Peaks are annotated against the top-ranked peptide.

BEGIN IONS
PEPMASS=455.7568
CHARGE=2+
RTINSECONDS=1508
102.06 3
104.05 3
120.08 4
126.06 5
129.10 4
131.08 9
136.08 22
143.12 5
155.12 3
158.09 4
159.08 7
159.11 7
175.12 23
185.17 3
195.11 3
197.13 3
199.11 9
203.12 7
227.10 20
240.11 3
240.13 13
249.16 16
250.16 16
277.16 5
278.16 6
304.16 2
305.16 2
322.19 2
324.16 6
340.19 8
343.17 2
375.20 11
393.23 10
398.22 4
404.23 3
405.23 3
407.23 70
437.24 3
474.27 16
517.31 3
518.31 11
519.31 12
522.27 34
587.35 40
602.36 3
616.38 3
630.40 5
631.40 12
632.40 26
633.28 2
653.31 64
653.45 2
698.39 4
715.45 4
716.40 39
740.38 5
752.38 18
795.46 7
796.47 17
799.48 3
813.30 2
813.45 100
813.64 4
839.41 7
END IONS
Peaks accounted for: 175.12 [y1+] | 304.16 [y2+] | 375.20 [y3+] | 474.27 [y4+] | 587.35 [y5+] | 716.40 [y6+] | 813.45 [y7+] | 407.23 [y7++] | 195.11 [b2+] | 324.16 [b3+] | 437.24 [b4+] | 158.09 [y1-NH3+] | 698.39 [y6-H2O+] | 398.22 [y7-H2O++] | 199.11 [internal PE-CO] | 227.10 [internal PE] | 340.19 [internal PEL] | 102.06 [immonium E]
Top candidate: PPELVAER
Estimated confidence: 99%
Chemical formula: C40H67N11O13
Explained intensity: 47%
From protein: NADH-quinone oxidoreductase subunit F (SAMN02745219_01617, A0A1M6G3T9)
Location: 625-632
Observed mass: 909.499 Da

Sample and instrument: The material is from Desulfofundulus sp. TPOSR. The sample: strain: TPOSR (DSM 110707); genome: GCF_011393055.1; material: cells; treatment: lactate (20 mM) as electron donor; time: mid-exponential phase. Digested with trypsin. Setup: Orbitrap Exploris 480, HCD.